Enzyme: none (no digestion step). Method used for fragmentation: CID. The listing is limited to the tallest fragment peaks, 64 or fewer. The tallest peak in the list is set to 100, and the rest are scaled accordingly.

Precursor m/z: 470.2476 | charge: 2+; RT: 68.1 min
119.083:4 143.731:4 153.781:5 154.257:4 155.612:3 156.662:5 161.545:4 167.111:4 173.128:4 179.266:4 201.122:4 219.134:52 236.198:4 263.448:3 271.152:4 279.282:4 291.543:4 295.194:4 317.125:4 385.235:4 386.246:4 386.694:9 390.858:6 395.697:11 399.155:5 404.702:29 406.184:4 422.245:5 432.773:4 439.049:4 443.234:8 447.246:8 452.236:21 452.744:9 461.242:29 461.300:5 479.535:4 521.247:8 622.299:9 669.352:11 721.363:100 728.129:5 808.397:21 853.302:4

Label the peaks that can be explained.
219.134 y2 +SL; 669.352 y6; 271.152 b2 +NR; 521.247 b4 +YS; 622.299 b5 +T; 721.363 b6 +V; 808.397 b7 +S; 404.702 b7++; 201.122 y2-H2O; 395.697 b7-H2O++; 461.242 precursor-H2O++

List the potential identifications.
1. NRYSTVSL	98%